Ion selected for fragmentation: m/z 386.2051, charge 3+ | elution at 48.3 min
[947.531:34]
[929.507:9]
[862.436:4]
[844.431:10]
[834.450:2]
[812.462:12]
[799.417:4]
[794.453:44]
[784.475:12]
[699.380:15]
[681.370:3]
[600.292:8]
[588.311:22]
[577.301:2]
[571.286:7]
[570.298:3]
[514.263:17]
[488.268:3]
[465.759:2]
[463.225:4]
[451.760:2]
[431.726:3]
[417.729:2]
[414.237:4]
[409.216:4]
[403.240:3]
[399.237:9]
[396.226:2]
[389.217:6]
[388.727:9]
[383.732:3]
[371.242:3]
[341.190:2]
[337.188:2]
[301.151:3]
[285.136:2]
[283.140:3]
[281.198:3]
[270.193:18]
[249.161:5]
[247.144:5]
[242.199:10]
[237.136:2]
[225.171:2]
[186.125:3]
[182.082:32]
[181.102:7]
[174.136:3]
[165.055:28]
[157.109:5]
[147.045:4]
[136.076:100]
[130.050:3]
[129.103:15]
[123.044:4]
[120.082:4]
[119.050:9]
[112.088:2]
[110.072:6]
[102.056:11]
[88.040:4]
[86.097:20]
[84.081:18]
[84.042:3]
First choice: RIEDGKLYY
Reliability: near certain
Could also be: n/a
Mods: none
Backbone bonds with an ion: 7 of 8
Protein match: Sin3 histone deacetylase corepressor complex component SDS3 (SUDS3, Q9H7L9)
Organism: Homo sapiens
Order not shown by the fragments: R1-I2
Explained peaks: 84.081: immonium K-NH3 | 86.097: immonium L/I | 88.040: immonium D | 102.056: immonium E | 112.088: immonium R-NH3 | 136.076: immonium Y | 182.082: y1 | 186.125: int GK | 242.199: a2 | 270.193: b2 | 301.151: int DGK | 341.190: b6-H2O^2+ | 371.242: a3 | 399.237: b3 | 414.237: int DGKL | 488.268: b8^2+ | 514.263: b4 | 571.286: b5 | 681.370: b6-H2O | 699.380: b6 | 784.475: a7 | 794.453: b7-H2O | 812.462: b7

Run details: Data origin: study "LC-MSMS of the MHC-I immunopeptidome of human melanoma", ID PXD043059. The origin of the sample is Homo sapiens. Conditions of this sample: extract: MHC class I immunoprecipitated peptides. Enzyme: none (no digestion step). Instrument of acquisition: orbitrap.